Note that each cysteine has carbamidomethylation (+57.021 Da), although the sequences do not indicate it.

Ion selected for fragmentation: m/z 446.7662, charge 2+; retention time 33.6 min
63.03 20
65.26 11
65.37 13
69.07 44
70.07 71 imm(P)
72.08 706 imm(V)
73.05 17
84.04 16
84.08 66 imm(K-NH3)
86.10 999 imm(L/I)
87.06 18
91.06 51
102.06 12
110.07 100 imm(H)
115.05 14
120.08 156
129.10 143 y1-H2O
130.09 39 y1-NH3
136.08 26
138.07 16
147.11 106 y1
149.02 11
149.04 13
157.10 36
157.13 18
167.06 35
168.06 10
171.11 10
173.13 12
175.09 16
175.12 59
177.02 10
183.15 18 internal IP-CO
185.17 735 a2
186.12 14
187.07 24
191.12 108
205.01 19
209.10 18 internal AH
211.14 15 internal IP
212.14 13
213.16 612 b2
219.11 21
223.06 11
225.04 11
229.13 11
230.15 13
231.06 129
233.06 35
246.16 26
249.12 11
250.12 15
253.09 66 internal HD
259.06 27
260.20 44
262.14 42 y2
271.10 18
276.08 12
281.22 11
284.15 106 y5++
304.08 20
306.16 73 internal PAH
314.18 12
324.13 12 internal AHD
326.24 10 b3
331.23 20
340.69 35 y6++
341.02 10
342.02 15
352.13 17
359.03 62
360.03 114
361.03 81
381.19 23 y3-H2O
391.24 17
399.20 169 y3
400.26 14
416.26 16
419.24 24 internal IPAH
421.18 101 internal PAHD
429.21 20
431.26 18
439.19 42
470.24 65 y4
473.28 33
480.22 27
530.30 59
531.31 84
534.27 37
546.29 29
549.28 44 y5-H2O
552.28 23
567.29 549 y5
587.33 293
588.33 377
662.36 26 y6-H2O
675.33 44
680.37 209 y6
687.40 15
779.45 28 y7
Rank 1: IVIPAHDK [secure, 99%]
Modifications: none
Share of listed intensity explained: 66%
Bond coverage: 7 of 7
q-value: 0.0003
Source protein: DNA-binding protein HU (PBR_1551, D8DTW6)
Location: 70-77
Organism: Segatella baroniae

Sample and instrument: Organism(s): Segatella baroniae B14. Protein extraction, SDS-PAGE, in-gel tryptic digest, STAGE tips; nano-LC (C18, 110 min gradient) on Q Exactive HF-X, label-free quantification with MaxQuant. Conditions of this sample: strain: B14; material: cells; medium: M2-B. The peptides come from proteins digested with trypsin. MS/MS fragmentation: HCD.